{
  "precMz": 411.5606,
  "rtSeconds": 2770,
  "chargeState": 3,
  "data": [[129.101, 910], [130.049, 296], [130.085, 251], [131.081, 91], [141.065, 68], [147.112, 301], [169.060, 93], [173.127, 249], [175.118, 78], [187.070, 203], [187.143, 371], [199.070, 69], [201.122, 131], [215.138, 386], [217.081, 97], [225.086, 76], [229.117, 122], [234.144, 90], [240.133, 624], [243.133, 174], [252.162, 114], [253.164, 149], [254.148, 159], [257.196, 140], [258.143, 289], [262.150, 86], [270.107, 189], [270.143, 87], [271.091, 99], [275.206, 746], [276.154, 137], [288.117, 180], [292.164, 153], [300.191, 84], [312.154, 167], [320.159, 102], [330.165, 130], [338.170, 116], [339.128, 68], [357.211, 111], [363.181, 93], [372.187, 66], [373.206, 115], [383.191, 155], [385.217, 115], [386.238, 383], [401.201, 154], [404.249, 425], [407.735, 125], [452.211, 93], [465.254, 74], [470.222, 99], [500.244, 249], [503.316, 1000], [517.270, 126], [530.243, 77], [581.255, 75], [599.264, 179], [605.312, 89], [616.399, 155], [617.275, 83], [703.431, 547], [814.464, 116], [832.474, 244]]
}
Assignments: 129.101 [y(1)-H2O+], 130.085 [y(1)-NH3+], 147.112 [y(1)+], 169.060 [b(2)-H2O+], 173.127 [int(SI-CO)], 187.070 [b(2)+], 187.143 [int(TL-CO)], 199.070 [int(ES-H2O)], 201.122 [int(SI)], 215.138 [int(TL)], 217.081 [int(ES)], 229.117 [int(VE)], 240.133 [int(EK-H2O)], 243.133 [int(LE)], 252.162 [y(4)++], 257.196 [y(2)-H2O+], 258.143 [int(EK)], 270.107 [b(3)-H2O+], 275.206 [y(2)+], 288.117 [b(3)+], 300.191 [y(5)-NH3++], 312.154 [int(LES-H2O)], 330.165 [int(LES)], 357.211 [int(VEK)], 373.206 [a(4)+], 383.191 [b(4)-H2O+], 386.238 [y(3)-H2O+], 401.201 [b(4)+], 404.249 [y(3)+], 407.735 [y(7)-H2O++], 503.316 [y(4)+], 530.243 [b(5)+], 599.264 [b(6)-H2O+], 616.399 [y(5)+], 617.275 [b(6)+], 703.431 [y(6)+], 814.464 [y(7)-H2O+], 832.474 [y(7)+]
Matches:
1. EGTLESIVEKK - 99%
Chemical formula: C53H93N13O20
Error: -4.9 ppm
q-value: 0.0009
From protein: Resistin-like gamma (Retnlg, Q8K426)
Location: 30-40
Protein's organism: Mus musculus
Measured neutral mass: 1231.660 Da
Termini: one end was not made by the enzyme

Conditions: organism=Mus musculus. Recorded for this sample: material: neutrophils; treatment: fMLP; bait GST-Rac1-G15A; extract: GST-Rac1-G15A pull-down, high-pH reversed-phase fractions. The peptides result from digestion with trypsin. How were the spectra acquired? On Orbitrap Fusion Lumos, using HCD.